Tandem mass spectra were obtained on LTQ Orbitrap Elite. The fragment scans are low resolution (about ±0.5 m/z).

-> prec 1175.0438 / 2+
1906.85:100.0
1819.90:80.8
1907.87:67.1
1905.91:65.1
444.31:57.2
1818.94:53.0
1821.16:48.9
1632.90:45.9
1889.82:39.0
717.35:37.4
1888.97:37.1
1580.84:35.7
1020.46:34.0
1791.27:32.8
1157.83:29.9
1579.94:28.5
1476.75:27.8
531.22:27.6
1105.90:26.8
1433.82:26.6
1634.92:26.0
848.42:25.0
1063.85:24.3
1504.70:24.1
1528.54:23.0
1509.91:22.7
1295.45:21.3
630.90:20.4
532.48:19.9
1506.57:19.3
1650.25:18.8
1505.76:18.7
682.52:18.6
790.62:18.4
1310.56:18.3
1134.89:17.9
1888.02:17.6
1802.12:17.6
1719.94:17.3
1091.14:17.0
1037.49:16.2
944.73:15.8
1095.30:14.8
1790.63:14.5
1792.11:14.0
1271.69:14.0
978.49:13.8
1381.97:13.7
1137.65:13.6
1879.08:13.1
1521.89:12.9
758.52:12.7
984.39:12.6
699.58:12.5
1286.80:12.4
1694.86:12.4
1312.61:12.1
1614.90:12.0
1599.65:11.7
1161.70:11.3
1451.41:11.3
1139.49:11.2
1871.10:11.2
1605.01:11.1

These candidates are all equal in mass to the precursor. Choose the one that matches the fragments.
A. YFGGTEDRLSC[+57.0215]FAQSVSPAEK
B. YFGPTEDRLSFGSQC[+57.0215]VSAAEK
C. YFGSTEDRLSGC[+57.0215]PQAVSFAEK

The answer is YFGGTEDRLSC[+57.0215]FAQSVSPAEK, option A.

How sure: confident, 99%
Annotated peaks:
444.31	y4
531.22	y5
717.35	y7
1063.85	y10
532.48	y10(2+)
1310.56	y12
1579.94	y14
790.62	y14(2+)
1694.86	y15
1020.46	y19(2+)
1286.80	b11
1433.82	b12
1504.70	b13
1632.90	b14
1719.94	b15
1818.94	b16
1905.91	b17
1614.90	b14-18
1888.02	b17-18
1888.97	b17-17
1476.75	a13
1505.76	b13 isotope
1889.82	b17-17 isotope